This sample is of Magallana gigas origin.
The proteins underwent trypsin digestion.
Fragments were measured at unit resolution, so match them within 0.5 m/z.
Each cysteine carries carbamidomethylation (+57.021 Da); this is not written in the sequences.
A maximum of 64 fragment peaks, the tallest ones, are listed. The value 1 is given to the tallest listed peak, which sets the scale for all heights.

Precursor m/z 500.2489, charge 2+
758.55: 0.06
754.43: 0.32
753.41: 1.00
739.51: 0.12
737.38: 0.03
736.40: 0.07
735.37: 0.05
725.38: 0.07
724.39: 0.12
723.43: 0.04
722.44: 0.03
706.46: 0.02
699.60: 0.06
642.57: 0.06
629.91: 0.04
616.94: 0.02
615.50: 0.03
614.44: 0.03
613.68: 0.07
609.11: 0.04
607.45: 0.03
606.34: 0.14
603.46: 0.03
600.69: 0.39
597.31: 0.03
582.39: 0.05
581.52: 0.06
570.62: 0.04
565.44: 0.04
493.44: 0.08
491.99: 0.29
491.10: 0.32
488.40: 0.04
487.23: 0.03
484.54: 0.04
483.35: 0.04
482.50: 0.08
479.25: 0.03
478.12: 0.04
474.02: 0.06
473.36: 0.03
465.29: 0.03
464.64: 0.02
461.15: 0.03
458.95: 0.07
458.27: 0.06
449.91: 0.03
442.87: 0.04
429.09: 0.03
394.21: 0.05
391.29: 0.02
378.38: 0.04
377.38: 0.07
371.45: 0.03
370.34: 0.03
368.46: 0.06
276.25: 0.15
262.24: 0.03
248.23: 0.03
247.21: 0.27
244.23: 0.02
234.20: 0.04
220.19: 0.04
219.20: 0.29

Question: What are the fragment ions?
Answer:
m/z 219.20: a2+
m/z 247.21: b2+
m/z 276.25: y2+
m/z 391.29: y3+
m/z 394.21: b3+
m/z 491.10: parent-H2O++
m/z 606.34: y5+
m/z 607.45: y5+ 13C
m/z 706.46: b6-H2O+
m/z 724.39: b6+
m/z 725.38: b6+ 13C
m/z 735.37: y6-H2O+
m/z 736.40: y6-NH3+
m/z 737.38: y6-NH3+ 13C
m/z 753.41: y6+
m/z 754.43: y6+ 13C

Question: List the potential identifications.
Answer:
* FVFNTDTR (0.99)

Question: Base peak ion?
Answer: mz=753.41; ion=y6+; description=the last 6 residues (FNTDTR), charge 1+

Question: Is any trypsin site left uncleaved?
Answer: Zero missed sites.

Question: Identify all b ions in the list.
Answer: b2, b3 and b6.